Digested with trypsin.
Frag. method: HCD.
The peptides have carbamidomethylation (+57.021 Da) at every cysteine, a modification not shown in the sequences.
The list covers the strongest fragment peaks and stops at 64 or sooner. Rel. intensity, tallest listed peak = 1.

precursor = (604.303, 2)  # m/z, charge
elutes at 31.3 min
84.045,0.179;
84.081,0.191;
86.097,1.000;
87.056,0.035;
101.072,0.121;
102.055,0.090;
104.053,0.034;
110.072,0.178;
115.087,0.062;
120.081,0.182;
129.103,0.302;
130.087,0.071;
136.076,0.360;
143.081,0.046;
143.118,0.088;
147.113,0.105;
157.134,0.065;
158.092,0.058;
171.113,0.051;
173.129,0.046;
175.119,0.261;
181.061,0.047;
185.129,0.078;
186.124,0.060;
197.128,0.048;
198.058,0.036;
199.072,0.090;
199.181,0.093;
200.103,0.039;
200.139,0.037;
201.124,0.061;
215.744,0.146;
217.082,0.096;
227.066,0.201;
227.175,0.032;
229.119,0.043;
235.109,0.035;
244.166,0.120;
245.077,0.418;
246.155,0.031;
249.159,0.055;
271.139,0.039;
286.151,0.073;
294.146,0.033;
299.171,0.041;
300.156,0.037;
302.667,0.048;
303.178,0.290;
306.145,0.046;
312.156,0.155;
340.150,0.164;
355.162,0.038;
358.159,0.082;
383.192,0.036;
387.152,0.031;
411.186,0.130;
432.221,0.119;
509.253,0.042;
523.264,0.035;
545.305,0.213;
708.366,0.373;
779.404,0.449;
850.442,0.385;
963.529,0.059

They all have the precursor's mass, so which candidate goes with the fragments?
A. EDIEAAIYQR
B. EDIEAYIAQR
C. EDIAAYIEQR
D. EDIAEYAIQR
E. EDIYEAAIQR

Result: C, EDIAAYIEQR.

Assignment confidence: confident
Labelled peaks: 84.045 imm E-H2O, 86.097 imm L/I, 101.072 imm Q, 102.055 a1, 115.087 int. AA-CO, 136.076 imm Y, 143.081 int. AA, 157.134 int. IA-CO, 158.092 y1-NH3, 175.119 y1, 185.129 int. IA, 201.124 int. DI-CO, 217.082 a2, 227.066 b2-H2O, 229.119 int. DI, 235.109 int. AY, 245.077 b2, 286.151 y2-NH3, 300.156 int. DIA, 303.178 y2, 306.145 int. AAY, 340.150 b3-H2O, 358.159 b3, 411.186 b4-H2O, 432.221 y3, 545.305 y4, 708.366 y5, 779.404 y6, 850.442 y7, 963.529 y8